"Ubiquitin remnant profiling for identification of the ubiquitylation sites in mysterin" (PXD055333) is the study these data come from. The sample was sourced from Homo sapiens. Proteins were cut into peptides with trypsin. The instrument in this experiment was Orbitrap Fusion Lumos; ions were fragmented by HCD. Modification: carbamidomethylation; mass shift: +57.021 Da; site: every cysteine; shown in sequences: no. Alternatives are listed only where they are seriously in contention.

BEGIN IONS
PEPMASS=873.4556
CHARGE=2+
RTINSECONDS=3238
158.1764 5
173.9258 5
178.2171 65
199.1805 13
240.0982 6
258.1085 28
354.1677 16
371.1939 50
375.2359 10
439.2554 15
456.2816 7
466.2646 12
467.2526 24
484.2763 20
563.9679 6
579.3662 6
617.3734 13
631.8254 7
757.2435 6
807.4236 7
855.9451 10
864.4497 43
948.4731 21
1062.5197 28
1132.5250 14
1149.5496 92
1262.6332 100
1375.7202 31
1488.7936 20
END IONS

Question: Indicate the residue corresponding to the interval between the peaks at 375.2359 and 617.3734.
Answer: Difference 242.1375, in line with lysine (K) with a diglycine remnant of ubiquitin (residue mass 242.1379).

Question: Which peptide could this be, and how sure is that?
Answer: QELILSNSEDK[GG]SIR (0.99)

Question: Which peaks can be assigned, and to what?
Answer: {"b2-H2O+": 240.0982, "b2+": 258.1085, "b3-NH3+": 354.1677, "b3+": 371.1939, "y3+": 375.2359, "a4+": 456.2816, "b4-H2O+": 466.2646, "b4-NH3+": 467.2526, "b4+": 484.2763, "y4+": 617.3734, "y10++": 631.8254, "parent-H2O++": 864.4497, "y7+": 948.4731, "y8+": 1062.5197, "y9-NH3+": 1132.5250, "y9+": 1149.5496, "y10+": 1262.6332, "y11+": 1375.7202, "y12+": 1488.7936}

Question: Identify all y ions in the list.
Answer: y3, y4, y7, y8, y9, y10, y11 and y12.